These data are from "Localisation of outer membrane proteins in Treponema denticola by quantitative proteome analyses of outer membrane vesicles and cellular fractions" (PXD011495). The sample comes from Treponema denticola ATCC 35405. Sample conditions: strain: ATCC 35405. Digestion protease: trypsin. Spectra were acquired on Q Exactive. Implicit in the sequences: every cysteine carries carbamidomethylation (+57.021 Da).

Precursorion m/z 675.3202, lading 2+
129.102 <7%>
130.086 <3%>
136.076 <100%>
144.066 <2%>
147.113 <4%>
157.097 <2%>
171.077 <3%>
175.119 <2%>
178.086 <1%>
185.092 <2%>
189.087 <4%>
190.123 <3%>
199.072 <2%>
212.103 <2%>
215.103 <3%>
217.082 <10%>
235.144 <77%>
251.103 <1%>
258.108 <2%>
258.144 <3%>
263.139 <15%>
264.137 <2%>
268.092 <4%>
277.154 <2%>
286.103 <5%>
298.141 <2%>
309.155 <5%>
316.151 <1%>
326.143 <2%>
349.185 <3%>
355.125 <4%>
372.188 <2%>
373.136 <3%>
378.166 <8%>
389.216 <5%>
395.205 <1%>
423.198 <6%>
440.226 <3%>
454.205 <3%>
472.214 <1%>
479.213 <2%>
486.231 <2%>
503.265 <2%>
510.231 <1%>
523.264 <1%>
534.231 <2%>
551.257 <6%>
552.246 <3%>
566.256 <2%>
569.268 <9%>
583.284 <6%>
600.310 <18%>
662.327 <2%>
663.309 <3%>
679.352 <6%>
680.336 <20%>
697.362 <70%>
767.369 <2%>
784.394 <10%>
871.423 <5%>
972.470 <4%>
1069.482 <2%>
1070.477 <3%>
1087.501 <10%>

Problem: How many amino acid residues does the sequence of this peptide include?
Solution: It has 12 residues.

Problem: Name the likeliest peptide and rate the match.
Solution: YVDTSSPPNNQK
Match confidence: 99%

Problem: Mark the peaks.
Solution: 129.102 -> y1-H2O, 130.086 -> y1-NH3, 136.076 -> imm Y, 147.113 -> y1, 157.097 -> internal SP-CO, 171.077 -> internal TS-H2O, 185.092 -> internal SP, 189.087 -> internal TS, 199.072 -> internal DT-H2O, 212.103 -> internal PN, 215.103 -> internal VD, 217.082 -> internal DT, 235.144 -> a2, 258.144 -> y2-NH3, 263.139 -> b2, 298.141 -> internal VDT-H2O, 309.155 -> internal PPN, 316.151 -> internal VDT, 326.143 -> internal PNN, 349.185 -> y6²⁺, 372.188 -> y3-NH3, 378.166 -> b3, 389.216 -> y3, 423.198 -> internal PPNN, 454.205 -> internal PNNQ, 479.213 -> b4, 486.231 -> y4-NH3, 551.257 -> internal PPNNQ, 583.284 -> y5-NH3, 600.310 -> y5, 680.336 -> y6-NH3, 697.362 -> y6, 767.369 -> y7-NH3, 784.394 -> y7, 871.423 -> y8, 972.470 -> y9, 1069.482 -> y10-H2O, 1070.477 -> y10-NH3, 1087.501 -> y10